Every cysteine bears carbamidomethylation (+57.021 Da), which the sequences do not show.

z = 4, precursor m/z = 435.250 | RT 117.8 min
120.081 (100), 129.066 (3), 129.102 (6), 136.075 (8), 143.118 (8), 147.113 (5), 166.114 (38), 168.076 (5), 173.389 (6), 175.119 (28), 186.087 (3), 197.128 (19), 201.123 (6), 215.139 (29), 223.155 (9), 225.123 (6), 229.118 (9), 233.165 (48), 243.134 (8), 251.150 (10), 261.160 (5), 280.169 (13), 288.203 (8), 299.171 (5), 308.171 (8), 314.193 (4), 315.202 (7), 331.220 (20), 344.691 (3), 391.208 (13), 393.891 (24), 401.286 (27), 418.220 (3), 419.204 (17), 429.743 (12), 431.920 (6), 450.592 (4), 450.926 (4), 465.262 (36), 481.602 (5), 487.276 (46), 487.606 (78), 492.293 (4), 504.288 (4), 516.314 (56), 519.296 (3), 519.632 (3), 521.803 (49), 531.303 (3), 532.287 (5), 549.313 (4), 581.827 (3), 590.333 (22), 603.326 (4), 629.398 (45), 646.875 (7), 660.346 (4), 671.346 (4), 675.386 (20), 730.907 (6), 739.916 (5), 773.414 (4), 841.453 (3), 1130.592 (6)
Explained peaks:
Imm-F 120.08
int. AG 129.07
y2^2 166.11
y1 175.12
int. QG 186.09
int. LD-CO 201.12
int. IE-CO 215.14
int. LH-CO 223.16
int. IE-H2O 225.12
int. LD 229.12
a2 233.17
int. IE 243.13
int. LH 251.15
b2 261.16
y4^2 280.17
int. IQG 299.17
int. GLH 308.17
y2-NH3 314.19
y2 331.22
y5^2 344.69
y10^3 393.89
y7^2 429.74
y12^3 450.59
y12^3 iso1 450.93
y8^2 465.26
y9^2 521.80
b11^2 590.33
b12^2 646.88
y5-NH3 671.35
y12^2 675.39
y13-NH3^2 730.91
y7-NH3 841.45
Proposed sequence: FIQGLHLAGIELDRR
ID confidence: 99%
Elemental formula: C78H128N24O21; Monoisotopic mass: 1736.9686 Da; Share of listed intensity explained: 56%; Bonds covered: 11 of 14; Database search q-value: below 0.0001; Residues the ladder does not order: F1-I2, G4-L5, G9-I10

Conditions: The protease here was trypsin. Instrument = Orbitrap Fusion; fragmentation = HCD.